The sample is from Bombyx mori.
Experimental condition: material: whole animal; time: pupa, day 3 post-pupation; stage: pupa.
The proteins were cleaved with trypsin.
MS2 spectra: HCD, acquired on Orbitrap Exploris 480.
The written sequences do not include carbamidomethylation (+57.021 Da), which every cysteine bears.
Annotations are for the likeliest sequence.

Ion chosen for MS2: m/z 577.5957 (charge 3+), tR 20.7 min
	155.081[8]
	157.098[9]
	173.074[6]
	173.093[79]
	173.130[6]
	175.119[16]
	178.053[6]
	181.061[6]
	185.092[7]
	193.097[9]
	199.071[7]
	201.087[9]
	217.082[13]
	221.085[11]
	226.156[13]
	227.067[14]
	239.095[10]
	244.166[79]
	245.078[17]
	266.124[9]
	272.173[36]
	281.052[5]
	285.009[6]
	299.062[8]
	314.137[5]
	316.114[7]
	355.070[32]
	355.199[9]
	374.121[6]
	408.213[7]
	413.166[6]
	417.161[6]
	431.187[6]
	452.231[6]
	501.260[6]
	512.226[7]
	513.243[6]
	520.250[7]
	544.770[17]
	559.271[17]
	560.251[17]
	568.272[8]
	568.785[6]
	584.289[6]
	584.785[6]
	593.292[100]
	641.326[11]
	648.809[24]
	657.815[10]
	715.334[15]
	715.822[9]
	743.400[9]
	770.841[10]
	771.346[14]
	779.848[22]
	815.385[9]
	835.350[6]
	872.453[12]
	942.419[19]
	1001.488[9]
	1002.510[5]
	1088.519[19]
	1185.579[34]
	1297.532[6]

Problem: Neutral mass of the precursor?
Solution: Neutral mass: 1729.765 Da; formula: (m/z − 1.00728) × 3.

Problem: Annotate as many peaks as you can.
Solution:
| m/z | ion |
|---|---|
| 244.166 | y2+ +PK |
| 501.260 | y4+ +QE |
| 743.400 | y6+ +NK |
| 872.453 | y7+ +E |
| 1001.488 | y8+ +E |
| 1088.519 | y9+ +S |
| 544.770 | y9++ |
| 1185.579 | y10+ +P |
| 593.292 | y10++ |
| 657.815 | y11++ +E |
| 715.334 | y12++ +D |
| 779.848 | y13++ +E |
| 173.093 | b2+ +TA |
| 417.161 | b4+ +ED |
| 226.156 | y2-H2O+ |
| 355.199 | y3-H2O+ |
| 584.289 | y10-H2O++ |
| 584.785 | y10-NH3++ |
| 648.809 | y11-H2O++ |
| 770.841 | y13-H2O++ |
| 771.346 | y13-NH3++ |
| 155.081 | b2-H2O+ |
| 157.098 | internal-PS-CO |
| 185.092 | internal-PS |
| 199.071 | internal-SE-H2O |
| 201.087 | internal-AE |
| 217.082 | internal-SE |
| 227.067 | internal-ED-H2O |
| 245.078 | internal-ED |
| 314.137 | internal-EPS |
| 316.114 | internal-AED |
| 374.121 | internal-EDE |

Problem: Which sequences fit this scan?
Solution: TAEDEPSEENKQEPK
Match probability: 99%
Lower-ranked matches: none in contention

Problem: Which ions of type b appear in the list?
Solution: b2 and b4.